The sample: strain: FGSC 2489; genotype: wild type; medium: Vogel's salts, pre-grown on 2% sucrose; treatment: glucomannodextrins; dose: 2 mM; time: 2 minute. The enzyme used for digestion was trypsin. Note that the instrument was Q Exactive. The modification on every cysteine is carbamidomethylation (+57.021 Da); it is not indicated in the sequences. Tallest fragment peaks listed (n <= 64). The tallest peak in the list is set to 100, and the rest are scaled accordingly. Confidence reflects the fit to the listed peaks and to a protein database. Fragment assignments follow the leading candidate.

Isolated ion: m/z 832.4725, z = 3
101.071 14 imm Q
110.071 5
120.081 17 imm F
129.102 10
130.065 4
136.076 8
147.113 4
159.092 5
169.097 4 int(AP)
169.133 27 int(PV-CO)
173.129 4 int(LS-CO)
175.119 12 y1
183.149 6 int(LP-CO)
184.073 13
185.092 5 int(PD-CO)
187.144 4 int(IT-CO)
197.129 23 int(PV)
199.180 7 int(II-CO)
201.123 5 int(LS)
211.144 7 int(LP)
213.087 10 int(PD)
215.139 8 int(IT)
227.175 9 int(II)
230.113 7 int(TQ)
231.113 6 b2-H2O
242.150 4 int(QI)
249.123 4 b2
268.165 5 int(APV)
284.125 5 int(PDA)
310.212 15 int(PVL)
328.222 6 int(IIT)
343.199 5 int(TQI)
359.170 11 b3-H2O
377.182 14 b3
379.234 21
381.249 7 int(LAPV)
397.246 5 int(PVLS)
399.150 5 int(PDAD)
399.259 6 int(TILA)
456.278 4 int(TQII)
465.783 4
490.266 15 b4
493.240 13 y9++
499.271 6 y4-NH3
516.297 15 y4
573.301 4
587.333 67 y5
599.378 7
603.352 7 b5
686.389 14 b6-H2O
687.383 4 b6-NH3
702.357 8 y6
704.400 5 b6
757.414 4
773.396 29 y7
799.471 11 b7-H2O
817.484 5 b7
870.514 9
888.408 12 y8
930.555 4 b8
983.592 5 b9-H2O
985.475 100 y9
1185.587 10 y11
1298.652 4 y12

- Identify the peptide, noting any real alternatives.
  FTQIITILAPVLSLPDADAPLMR (high)